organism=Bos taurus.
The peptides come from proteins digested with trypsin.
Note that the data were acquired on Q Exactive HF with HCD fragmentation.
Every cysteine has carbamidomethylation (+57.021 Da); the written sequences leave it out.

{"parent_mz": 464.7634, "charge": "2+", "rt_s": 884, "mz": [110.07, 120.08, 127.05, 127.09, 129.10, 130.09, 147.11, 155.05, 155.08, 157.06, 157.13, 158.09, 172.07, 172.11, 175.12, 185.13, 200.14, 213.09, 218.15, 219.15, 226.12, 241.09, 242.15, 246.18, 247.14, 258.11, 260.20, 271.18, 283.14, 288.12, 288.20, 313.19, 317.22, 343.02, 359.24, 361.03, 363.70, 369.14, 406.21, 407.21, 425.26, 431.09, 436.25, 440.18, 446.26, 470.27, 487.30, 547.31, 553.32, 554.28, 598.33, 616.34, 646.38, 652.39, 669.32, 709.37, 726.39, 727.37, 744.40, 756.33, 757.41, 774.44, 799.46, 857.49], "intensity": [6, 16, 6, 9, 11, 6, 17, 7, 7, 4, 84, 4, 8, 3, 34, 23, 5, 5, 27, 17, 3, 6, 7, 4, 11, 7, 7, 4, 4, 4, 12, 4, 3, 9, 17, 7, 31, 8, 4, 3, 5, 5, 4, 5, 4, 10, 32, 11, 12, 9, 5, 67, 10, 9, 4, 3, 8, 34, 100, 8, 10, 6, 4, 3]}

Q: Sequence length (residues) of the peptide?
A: 8 amino acid residues.

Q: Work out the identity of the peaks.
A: 157.13 a2+, 158.09 y1-NH3+, 175.12 y1+, 185.13 b2+, 258.11 internal QE, 271.18 y2-NH3+, 288.20 y2+, 313.19 b3+, 359.24 y3+, 363.70 y6-H2O++, 470.27 y4-NH3+, 487.30 y4+, 598.33 y5-H2O+, 616.34 y5+, 726.39 y6-H2O+, 727.37 y6-NH3+, 744.40 y6+, 857.49 y7+

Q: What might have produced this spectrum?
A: ALQEQALR (0.99)

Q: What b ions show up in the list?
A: b2 and b3.

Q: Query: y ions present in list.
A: y1, y2, y3, y4, y5, y6 and y7.

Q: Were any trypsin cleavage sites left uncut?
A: There are none.

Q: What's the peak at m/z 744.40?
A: m/z 744.40 represents y6+, namely the last 6 residues (QEQALR), charge 1+.